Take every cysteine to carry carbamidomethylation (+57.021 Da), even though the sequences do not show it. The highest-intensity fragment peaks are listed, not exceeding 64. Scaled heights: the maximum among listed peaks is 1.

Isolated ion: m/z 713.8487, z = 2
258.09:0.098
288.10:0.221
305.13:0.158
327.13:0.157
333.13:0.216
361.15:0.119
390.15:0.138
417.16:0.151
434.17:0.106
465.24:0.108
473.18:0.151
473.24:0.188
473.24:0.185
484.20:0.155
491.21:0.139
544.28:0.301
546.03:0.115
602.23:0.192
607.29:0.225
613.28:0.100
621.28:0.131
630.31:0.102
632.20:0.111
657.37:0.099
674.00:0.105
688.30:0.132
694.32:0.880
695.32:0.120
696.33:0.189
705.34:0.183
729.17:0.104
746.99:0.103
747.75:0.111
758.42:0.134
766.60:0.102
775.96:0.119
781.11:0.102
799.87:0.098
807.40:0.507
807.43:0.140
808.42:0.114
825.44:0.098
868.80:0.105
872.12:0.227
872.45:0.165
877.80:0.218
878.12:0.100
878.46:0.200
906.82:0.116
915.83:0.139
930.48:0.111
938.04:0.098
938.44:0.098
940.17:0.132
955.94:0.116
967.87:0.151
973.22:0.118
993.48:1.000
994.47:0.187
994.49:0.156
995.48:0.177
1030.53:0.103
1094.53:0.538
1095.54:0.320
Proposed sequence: GGAFTGEISAEM[Oxidation]IK
Match confidence: very strong
Mods: oxidation on M12
Elemental formula: C61H99N15O22S
Calculated mass: 1425.6810 Da
Share of listed intensity explained: 44%
Protein match: Triosephosphate isomerase (Q6VEG6)
Position in protein: 72-85
Precursor neutral mass: 1425.683 Da
Explained peaks:
mz,ion
305.13,a4
333.13,b4
390.15,y3-NH3
434.17,b5
473.24,b6-H2O
491.21,b6
602.23,b7-H2O
607.29,y5
621.28,y11++
694.32,y6
695.32,y6 M+1
807.40,y7
993.48,y9
994.47,y9 M+1
1094.53,y10
1095.54,y10 M+1

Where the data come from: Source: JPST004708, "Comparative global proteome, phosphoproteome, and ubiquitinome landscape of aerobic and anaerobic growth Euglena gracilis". Sample source (organism): Euglena gracilis. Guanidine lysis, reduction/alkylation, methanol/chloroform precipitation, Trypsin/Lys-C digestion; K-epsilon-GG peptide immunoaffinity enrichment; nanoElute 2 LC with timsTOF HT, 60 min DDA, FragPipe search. Sample details: strain: NIES-48; material: cells; treatment: aerobic; medium: nitrogen-free modified Cramer-Myers medium pH 3.5; extract: K-epsilon-GG ubiquitin remnant peptide enrichment; method: timsTOF HT, 60 min gradient, DDA. Proteolytic enzyme: trypsin. The fragment scans are low resolution (about ±0.5 m/z).